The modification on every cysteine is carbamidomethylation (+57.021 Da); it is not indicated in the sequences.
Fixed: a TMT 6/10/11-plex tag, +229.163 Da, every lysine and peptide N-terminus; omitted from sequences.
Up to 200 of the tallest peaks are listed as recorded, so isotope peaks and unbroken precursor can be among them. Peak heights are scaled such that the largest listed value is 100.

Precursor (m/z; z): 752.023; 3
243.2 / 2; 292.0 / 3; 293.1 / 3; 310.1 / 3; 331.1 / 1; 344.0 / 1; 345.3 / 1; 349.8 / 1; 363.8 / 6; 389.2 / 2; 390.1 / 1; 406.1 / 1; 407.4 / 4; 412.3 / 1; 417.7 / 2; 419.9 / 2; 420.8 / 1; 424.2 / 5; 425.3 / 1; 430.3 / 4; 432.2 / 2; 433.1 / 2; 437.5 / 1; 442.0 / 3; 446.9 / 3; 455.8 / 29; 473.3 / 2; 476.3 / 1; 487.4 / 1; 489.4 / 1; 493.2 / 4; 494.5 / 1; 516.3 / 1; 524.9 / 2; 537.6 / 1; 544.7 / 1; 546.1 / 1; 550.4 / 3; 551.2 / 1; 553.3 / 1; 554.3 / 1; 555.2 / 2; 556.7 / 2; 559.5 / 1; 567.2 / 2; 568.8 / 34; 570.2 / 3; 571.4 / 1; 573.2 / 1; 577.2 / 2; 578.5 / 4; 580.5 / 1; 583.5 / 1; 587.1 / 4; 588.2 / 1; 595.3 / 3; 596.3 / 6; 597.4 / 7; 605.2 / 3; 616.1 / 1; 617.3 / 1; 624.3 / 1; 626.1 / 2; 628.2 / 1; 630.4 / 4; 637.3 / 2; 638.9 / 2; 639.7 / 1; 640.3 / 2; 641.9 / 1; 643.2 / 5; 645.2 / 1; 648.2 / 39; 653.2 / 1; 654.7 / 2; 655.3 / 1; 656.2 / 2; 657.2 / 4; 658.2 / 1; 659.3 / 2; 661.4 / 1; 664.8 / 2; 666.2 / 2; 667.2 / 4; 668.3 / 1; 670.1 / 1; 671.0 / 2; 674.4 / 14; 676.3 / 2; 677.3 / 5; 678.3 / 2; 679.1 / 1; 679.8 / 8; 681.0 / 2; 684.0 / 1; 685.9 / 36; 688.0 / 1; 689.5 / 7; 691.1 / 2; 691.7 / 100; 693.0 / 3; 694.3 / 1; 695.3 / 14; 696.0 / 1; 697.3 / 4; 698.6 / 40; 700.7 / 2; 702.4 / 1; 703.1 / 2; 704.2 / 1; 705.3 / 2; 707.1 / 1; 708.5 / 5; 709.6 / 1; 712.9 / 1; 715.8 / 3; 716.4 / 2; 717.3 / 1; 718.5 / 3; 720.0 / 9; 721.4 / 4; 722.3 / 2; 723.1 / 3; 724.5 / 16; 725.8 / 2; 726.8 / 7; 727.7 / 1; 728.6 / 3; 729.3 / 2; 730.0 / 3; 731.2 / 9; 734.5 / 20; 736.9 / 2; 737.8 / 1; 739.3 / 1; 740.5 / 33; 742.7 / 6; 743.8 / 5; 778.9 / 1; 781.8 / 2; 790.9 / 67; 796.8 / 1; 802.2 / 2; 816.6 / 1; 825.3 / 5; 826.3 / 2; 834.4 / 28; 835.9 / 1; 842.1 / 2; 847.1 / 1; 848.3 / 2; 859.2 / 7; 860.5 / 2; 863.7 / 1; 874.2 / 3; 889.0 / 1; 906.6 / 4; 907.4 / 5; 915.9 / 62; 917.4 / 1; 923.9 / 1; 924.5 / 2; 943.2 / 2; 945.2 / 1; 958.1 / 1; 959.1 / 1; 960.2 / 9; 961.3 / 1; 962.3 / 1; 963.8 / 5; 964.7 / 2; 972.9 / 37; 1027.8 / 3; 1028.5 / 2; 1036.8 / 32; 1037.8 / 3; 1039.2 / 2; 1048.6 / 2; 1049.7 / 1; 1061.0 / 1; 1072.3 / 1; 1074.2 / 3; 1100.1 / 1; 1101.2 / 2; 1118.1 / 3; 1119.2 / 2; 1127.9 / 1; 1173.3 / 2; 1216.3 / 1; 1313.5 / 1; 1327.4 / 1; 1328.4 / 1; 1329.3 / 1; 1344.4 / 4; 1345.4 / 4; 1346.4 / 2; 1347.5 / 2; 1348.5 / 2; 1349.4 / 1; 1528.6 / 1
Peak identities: 310.1 = y2+; 424.2 = y3+; 587.1 = y4+; 674.4 = y5+; 960.2 = y8+; 455.8 = b7++; 568.8 = b9++; 648.2 = b11++; 698.6 = b12++; 790.9 = b14++; 834.4 = b15++; 915.9 = b16++; 972.9 = b17++; 1036.8 = b18++; 708.5 = b5-H2O+; 425.3 = y3+ isotope; 588.2 = y4+ isotope; 709.6 = b5-H2O+ isotope; 961.3 = y8+ isotope
Peptide: RPGGEPSPEGTTGQSYNQY - secure, 99%
PTMs: only the fixed ones; Matched intensity: 41%; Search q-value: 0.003; Organism: Homo sapiens; Neutral mass: 2253.047 Da; Specificity: one end was not made by the enzyme; Order taken from the database: R1-S7, P8-E9, G10-T11, G13-Q14

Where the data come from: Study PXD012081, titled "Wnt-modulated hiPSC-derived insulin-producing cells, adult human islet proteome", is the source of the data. Source organism: Homo sapiens. Recorded for this sample: run type: fraction series; material: hiPSC-derived pancreatic endocrine cells and adult pancreatic islets (mixed in TMT pool); extract: basic pH reversed-phase peptide fraction. Proteins were digested with trypsin. These are CID spectra acquired on Orbitrap Fusion. MS2 resolution: low (0.5 m/z tolerance).